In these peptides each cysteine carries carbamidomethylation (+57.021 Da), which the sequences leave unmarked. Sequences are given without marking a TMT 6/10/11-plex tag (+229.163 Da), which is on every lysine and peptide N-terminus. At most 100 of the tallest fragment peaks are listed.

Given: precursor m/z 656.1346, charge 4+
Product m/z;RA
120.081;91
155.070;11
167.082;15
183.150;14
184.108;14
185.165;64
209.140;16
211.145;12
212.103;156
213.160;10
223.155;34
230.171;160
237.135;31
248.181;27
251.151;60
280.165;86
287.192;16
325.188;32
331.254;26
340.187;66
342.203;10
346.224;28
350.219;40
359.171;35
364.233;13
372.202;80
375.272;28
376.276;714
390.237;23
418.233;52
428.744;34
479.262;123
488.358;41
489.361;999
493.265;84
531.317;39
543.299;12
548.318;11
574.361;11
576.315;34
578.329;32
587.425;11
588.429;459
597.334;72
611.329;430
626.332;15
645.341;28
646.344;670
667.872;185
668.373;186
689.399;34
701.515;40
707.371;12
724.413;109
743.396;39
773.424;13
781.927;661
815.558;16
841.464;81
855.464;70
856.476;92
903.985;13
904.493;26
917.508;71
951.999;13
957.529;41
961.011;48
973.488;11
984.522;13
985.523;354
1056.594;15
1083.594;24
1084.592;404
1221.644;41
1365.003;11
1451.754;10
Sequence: GMLDPLEVHLLDFPNIVIK (confidence 99%)
Modified residues: only the fixed ones | Formula: C117[13C]8H203N25[15N]2O31S | Calculated monoisotopic mass: 2620.5068 Da | Error: +0.9 ppm | Bonds covered: 18 of 18 | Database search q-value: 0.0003 | Source protein: Pre-mRNA-processing-splicing factor 8 (PRPF8, Q6P2Q9) | Location: 1867-1885 | Organism: Homo sapiens | Residues whose order the peaks leave open: none
Interpreted peaks:
489.361,y2
376.276,y1
646.344,b4
781.927,b12++
588.429,y3
611.329,b9++
1084.592,b8
985.523,b7
668.373,b10++ iso1
667.872,b10++
230.171,cleaved tag
212.103,internal-PN
479.262,internal-LEVH
724.413,b11++
856.476,b6
120.081,Imm-F
855.464,b13++
340.187,internal-PLE
185.165,internal-IV-CO
251.151,internal-HL
418.233,b2
961.011,b15++
957.529,a7
1221.644,b9
350.219,internal-VHL
701.515,y4
531.317,b3
743.396,b5
359.171,internal-FPN
689.399,internal-PLEVHL
223.155,internal-HL-CO
576.315,internal-PLEVH
325.188,internal-PNI
237.135,internal-VH
904.493,b14++ iso1
390.237,a2
287.192,b1
209.140,internal-VH-CO
815.558,y5
1056.594,a8
184.108,internal-PN-CO
183.150,internal-PL-CO
903.985,b14++
951.999,b15-H2O++
364.233,internal-HLL
211.145,internal-PL
213.160,internal-IV
342.203,internal-LEV

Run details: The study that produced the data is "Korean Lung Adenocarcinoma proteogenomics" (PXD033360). Organism: Homo sapiens. Sample details: material: lung tissue; clinical group: never-smoker lung adenocarcinoma without EGFR or ALK alteration; extract: tryptic peptides, high-pH reversed-phase fraction, global proteome; fraction: 14. The protein sample was treated with trypsin for digestion. The fragmentation method was HCD, and the measurements were made on Q Exactive.